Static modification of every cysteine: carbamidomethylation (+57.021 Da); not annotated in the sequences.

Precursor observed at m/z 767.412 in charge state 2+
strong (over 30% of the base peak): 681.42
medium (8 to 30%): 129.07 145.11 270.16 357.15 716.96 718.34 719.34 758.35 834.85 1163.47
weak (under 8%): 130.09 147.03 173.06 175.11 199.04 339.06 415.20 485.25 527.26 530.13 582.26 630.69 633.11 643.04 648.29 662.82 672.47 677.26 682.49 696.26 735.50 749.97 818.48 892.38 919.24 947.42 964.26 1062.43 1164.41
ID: TAPTTDEVAYKPIK
Certainty: very strong
Explained intensity: 65%
Cleavages seen: 12 of 13
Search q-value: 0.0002
Order taken from the database: P12-I13
Annotated peaks: y1 +K at 147.03 | y3 +PI at 357.15 | y4 +K at 485.25 | y5 +Y at 648.29 | y6 +A at 719.34 | y7 +V at 818.48 | y8 +E at 947.42 | y9 +D at 1062.43 | y10 +T at 1163.47 | y10++ at 582.26 | y12++ +PT at 681.42 | y13++ +A at 716.96 | b2 +TA at 173.06 | b3 +P at 270.16 | y1-H2O at 129.07 | y3-H2O at 339.06 | a2 at 145.11 | prec-H2O++ at 758.35 | y10 iso1 at 1164.41

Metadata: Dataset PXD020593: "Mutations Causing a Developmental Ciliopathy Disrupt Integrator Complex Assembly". The study's record names Drosophila melanogaster and Homo sapiens. Sample details: strain: S2. Proteins were proteolysed with trypsin. Spectrometer: Orbitrap Fusion. Low-resolution MS/MS; allow 0.5 m/z on fragment masses.